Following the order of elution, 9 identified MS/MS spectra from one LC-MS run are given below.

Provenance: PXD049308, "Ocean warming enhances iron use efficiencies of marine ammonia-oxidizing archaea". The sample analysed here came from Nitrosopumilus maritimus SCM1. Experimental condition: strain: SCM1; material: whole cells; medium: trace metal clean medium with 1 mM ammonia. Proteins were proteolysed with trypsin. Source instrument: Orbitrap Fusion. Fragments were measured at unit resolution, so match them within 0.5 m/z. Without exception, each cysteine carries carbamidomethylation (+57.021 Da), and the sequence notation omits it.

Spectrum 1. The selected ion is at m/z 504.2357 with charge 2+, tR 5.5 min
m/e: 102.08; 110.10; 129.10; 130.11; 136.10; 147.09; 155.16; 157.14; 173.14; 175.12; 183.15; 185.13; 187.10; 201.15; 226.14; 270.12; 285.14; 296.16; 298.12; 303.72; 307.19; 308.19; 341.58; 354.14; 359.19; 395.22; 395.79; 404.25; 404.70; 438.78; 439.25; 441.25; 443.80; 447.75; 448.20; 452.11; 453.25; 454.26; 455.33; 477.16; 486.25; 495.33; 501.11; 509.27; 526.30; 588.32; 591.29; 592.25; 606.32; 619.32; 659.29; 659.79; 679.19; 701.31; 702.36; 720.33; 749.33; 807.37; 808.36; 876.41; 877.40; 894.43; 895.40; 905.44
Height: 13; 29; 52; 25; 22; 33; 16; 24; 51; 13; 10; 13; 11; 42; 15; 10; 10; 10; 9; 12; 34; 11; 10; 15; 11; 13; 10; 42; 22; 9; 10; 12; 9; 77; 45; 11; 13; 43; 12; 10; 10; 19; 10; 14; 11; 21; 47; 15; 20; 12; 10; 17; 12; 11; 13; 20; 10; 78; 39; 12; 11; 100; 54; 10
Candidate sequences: {"LSSEHFCK": 0.99}
Theoretical neutral mass: 1006.4542 Da
Precursor mass error: +2.6 ppm
Bond coverage: 7 of 7
Species: Nitrosopumilus maritimus
Residues whose order the peaks leave open: none
Matched peaks: 147.09 y1, 307.19 y2, 454.26 y3, 591.29 y4, 296.16 y4^2, 720.33 y5, 807.37 y6, 404.25 y6^2, 894.43 y7, 447.75 y7^2, 201.15 b2, 701.31 b6, 129.10 y1-H2O, 702.36 y5-H2O, 876.41 y7-H2O, 183.15 b2-H2O, 270.12 b3-H2O, 173.14 a2, 526.30 a5, 495.33 precursor-H2O^2, 110.10 imm. H, 455.33 y3 M+1, 592.25 y4 M+1, 808.36 y6 M+1, 895.40 y7 M+1

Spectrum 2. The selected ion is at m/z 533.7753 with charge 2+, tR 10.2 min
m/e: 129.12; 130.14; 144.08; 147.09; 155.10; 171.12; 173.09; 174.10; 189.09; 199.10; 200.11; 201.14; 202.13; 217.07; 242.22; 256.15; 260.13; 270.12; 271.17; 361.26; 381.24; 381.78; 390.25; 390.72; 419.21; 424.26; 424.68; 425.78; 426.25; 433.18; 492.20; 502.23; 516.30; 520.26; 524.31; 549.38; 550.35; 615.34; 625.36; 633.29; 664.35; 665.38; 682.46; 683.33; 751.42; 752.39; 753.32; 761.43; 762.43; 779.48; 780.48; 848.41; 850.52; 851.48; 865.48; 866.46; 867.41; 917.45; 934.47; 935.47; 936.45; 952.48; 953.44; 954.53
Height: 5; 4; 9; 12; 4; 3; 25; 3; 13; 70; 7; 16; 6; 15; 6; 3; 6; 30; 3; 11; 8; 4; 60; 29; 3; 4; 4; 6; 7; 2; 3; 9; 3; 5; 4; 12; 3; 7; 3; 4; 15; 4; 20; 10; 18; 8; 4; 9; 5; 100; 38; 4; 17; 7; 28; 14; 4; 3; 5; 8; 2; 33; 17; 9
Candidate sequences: {"DTAPGTYTIK": 0.99}
Theoretical neutral mass: 1065.5342 Da
Precursor mass error: +1.7 ppm
Bond coverage: 7 of 9
Species: Nitrosopumilus maritimus
Residues whose order the peaks leave open: D1-T2, T8-I9
Matched peaks: 147.09 y1, 361.26 y3, 524.31 y4, 625.36 y5, 682.46 y6, 779.48 y7, 390.25 y7^2, 850.52 y8, 425.78 y8^2, 217.07 b2, 129.12 y1-H2O, 242.22 y2-H2O, 664.35 y6-H2O, 761.43 y7-H2O, 934.47 y9-NH3, 199.10 b2-H2O, 270.12 b3-H2O, 424.26 b5-H2O, 189.09 a2, 683.33 y6 M+1, 780.48 y7 M+1, 851.48 y8 M+1

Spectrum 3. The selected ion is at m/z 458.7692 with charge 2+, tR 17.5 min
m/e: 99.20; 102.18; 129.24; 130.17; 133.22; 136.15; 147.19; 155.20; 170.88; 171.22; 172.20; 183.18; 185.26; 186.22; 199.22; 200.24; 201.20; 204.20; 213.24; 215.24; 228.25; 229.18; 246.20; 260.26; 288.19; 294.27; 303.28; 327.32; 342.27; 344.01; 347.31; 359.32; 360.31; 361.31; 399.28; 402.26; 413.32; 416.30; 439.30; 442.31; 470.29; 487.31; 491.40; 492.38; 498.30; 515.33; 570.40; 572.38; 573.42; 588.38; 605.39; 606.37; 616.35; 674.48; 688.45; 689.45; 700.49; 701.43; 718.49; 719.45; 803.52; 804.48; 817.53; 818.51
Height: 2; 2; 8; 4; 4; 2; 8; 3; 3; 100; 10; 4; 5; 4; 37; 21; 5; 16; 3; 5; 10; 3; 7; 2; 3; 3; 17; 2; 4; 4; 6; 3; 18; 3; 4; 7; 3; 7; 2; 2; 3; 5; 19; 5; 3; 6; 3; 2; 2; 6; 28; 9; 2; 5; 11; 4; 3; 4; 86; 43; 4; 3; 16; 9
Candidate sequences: {"VVLNMGVGK": 0.99}
Theoretical neutral mass: 915.5212 Da
Precursor mass error: +2.9 ppm
Bond coverage: 8 of 8
Species: Nitrosopumilus maritimus
Residues whose order the peaks leave open: none
Matched peaks: 147.19 y1, 204.20 y2, 303.28 y3, 360.31 y4, 491.40 y5, 605.39 y6, 718.49 y7, 817.53 y8, 199.22 b2, 129.24 y1-H2O, 342.27 y4-H2O, 588.38 y6-NH3, 700.49 y7-H2O, 701.43 y7-NH3, 294.27 b3-H2O, 171.22 a2, 361.31 y4 M+1, 492.38 y5 M+1, 606.37 y6 M+1, 719.45 y7 M+1, 818.51 y8 M+1

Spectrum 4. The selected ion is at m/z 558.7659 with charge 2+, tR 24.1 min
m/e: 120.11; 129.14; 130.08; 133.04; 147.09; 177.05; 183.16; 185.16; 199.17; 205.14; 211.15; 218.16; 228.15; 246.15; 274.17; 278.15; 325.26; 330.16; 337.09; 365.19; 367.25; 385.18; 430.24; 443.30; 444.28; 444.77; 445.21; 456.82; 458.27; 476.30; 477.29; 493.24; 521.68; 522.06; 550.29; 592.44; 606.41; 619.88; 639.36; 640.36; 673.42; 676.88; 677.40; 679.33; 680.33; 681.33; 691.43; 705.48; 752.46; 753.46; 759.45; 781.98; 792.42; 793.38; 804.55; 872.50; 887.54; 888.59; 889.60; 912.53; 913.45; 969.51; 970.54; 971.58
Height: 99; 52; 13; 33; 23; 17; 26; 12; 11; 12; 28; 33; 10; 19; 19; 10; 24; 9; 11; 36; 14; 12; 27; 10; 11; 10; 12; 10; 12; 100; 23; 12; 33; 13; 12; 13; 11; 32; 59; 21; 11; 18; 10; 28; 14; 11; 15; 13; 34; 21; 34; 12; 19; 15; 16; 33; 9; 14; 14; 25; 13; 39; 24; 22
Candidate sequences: {"FGCLYPTMK": 0.99}
Theoretical neutral mass: 1115.5144 Da
Precursor mass error: +2.6 ppm
Bond coverage: 7 of 8
Species: Nitrosopumilus maritimus
Residues whose order the peaks leave open: P6-T7
Matched peaks: 147.09 y1, 278.15 y2, 476.30 y4, 639.36 y5, 752.46 y6, 912.53 y7, 456.82 y7^2, 969.51 y8, 205.14 b2, 365.19 b3, 129.14 y1-H2O, 458.27 y4-H2O, 337.09 a3, 477.29 y4 M+1, 640.36 y5 M+1, 753.46 y6 M+1, 913.45 y7 M+1

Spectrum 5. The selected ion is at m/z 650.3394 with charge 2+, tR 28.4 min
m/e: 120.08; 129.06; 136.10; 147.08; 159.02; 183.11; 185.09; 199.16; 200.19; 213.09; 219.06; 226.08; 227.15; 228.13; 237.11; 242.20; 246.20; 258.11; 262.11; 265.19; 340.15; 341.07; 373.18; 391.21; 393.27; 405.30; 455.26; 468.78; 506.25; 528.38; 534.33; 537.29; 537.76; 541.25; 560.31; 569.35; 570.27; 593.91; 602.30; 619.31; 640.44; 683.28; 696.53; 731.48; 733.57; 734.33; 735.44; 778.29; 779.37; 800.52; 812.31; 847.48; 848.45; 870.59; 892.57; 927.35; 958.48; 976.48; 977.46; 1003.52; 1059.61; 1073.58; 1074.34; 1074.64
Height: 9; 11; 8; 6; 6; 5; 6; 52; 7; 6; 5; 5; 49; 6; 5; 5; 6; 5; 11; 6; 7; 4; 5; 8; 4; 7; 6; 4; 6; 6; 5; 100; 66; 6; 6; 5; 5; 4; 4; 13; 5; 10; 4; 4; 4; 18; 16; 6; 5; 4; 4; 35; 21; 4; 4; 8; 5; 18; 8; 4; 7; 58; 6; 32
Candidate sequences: {"ILPEIDLDEDK": 0.99}
Theoretical neutral mass: 1298.6606 Da
Precursor mass error: +2.8 ppm
Bond coverage: 10 of 10
Species: Nitrosopumilus maritimus
Residues whose order the peaks leave open: none
Matched peaks: 147.08 y1, 262.11 y2, 391.21 y3, 506.25 y4, 619.31 y5, 734.33 y6, 847.48 y7, 976.48 y8, 1073.58 y9, 537.29 y9^2, 593.91 y10^2, 227.15 b2, 129.06 y1-H2O, 373.18 y3-H2O, 602.30 y5-NH3, 958.48 y8-H2O, 199.16 a2, 848.45 y7 M+1, 977.46 y8 M+1

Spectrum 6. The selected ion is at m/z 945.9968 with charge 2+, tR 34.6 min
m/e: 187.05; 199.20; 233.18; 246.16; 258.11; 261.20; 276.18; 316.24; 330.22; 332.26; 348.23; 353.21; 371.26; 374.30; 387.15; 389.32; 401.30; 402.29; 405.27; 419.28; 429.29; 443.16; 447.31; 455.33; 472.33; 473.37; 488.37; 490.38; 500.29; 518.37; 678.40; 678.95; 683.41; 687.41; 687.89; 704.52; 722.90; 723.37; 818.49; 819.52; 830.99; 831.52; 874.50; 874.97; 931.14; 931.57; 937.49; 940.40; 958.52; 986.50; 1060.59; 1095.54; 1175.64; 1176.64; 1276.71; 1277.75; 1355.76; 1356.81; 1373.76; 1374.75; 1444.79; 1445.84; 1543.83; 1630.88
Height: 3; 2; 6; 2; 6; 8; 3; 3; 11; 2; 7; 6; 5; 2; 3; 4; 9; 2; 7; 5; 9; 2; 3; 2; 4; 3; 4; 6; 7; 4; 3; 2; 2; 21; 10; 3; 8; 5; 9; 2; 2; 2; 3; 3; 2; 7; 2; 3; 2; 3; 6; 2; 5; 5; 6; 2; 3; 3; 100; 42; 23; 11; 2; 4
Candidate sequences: {"LFSVAPTDEINTDVITR": 0.99}
Theoretical neutral mass: 1889.9735 Da
Precursor mass error: +3.0 ppm
Bond coverage: 13 of 16
Species: Nitrosopumilus maritimus
Residues whose order the peaks leave open: L1-F2, T12-D13, T16-R17
Matched peaks: 276.18 y2, 389.32 y3, 488.37 y4, 704.52 y6, 818.49 y7, 931.57 y8, 1060.59 y9, 1175.64 y10, 1276.71 y11, 1373.76 y12, 1444.79 y13, 722.90 y13^2, 1543.83 y14, 1630.88 y15, 261.20 b2, 348.23 b3, 447.31 b4, 518.37 b5, 831.52 b8, 258.11 y2-H2O, 371.26 y3-H2O, 1355.76 y12-H2O, 330.22 b3-H2O, 429.29 b4-H2O, 500.29 b5-H2O, 233.18 a2, 419.28 a4, 490.38 a5, 687.41 y6-NH3 or y12^2, 819.52 y7 M+1, 1277.75 y11 M+1, 1356.81 y12-H2O M+1, 1374.75 y12 M+1, 1445.84 y13 M+1

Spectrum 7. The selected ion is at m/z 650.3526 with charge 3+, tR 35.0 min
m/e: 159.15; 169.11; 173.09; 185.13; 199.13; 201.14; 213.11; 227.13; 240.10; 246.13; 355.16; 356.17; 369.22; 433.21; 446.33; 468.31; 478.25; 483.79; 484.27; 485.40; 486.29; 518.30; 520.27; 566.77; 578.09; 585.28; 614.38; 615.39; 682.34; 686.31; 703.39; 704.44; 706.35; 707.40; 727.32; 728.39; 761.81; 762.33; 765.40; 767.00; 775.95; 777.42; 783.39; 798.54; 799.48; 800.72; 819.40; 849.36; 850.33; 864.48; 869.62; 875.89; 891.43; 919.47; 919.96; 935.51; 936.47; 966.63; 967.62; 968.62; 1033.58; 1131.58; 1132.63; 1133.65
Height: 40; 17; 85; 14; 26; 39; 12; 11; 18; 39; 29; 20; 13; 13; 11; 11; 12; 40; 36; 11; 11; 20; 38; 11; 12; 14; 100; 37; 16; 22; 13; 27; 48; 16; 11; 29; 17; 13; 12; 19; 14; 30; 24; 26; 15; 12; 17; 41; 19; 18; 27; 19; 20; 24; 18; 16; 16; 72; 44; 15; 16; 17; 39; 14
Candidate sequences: {"TVPTPEEQTPAAIPAWIK": 0.90}
Theoretical neutral mass: 1948.0306 Da
Precursor mass error: +2.8 ppm
Bond coverage: 7 of 17
Species: Nitrosopumilus maritimus
Residues whose order the peaks leave open: T1-V2, P3-T4, P5-T9, A12-I13, P14-A15, W16-K18
Matched peaks: 446.33 y3, 614.38 y5, 798.54 y7, 869.62 y8, 966.63 y9, 483.79 y9^2, 775.95 y14^2, 201.14 b2, 864.48 b8-H2O, 173.09 a2, 468.31 a5, 727.32 y13^2 or y6, 159.15 imm. W, 615.39 y5 M+1, 799.48 y7 M+1, 967.62 y9 M+1

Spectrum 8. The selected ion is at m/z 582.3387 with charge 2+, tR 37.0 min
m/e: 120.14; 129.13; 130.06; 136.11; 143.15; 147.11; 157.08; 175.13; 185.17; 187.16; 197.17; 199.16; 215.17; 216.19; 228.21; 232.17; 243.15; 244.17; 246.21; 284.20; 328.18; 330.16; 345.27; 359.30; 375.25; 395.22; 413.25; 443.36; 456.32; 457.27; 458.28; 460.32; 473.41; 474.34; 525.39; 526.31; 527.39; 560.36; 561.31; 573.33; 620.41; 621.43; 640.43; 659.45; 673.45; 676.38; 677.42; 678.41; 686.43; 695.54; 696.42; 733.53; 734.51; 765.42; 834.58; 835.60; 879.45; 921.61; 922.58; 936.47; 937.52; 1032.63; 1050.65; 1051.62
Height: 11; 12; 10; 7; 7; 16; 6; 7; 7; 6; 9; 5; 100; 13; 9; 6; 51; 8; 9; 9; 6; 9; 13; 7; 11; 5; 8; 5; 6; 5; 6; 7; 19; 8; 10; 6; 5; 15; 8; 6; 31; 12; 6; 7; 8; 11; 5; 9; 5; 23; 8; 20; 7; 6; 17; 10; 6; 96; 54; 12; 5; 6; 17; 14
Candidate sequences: {"LESTIFNLVK": 0.99}
Theoretical neutral mass: 1162.6598 Da
Precursor mass error: +2.6 ppm
Bond coverage: 9 of 9
Species: Nitrosopumilus maritimus
Residues whose order the peaks leave open: none
Matched peaks: 147.11 y1, 246.21 y2, 359.30 y3, 473.41 y4, 620.41 y5, 733.53 y6, 834.58 y7, 921.61 y8, 1050.65 y9, 243.15 b2, 330.16 b3, 129.13 y1-H2O, 228.21 y2-H2O, 456.32 y4-NH3, 1032.63 y9-H2O, 413.25 b4-H2O, 673.45 b6-H2O, 215.17 a2, 120.14 imm. F, 621.43 y5 M+1, 734.51 y6 M+1, 835.60 y7 M+1, 922.58 y8 M+1, 1051.62 y9 M+1

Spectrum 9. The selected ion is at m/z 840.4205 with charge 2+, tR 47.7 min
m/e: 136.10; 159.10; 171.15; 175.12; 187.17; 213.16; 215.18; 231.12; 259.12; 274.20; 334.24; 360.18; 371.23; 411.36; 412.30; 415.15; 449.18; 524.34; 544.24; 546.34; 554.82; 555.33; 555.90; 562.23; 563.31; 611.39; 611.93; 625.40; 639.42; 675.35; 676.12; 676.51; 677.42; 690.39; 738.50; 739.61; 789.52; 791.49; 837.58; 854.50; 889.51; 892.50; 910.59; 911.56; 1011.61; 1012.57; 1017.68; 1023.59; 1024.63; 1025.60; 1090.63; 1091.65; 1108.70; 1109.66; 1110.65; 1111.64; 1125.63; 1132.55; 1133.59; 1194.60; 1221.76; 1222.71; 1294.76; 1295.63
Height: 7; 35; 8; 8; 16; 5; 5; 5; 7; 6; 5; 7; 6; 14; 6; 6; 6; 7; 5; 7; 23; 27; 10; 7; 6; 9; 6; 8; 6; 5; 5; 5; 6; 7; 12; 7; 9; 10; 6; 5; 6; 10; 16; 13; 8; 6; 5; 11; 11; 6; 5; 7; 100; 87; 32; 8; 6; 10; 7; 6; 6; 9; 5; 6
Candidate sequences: {"LGYDVDEVIMELQR": 0.90}
Theoretical neutral mass: 1678.8236 Da
Precursor mass error: +1.7 ppm
Bond coverage: 8 of 13
Species: Nitrosopumilus maritimus
Residues whose order the peaks leave open: L1-G2, E7-V8, M10-Q13
Matched peaks: 175.12 y1, 676.51 y5, 789.52 y6, 1017.68 y8, 1132.55 y9, 171.15 b2, 334.24 b3, 449.18 b4, 136.10 imm. Y, 1133.59 y9 M+1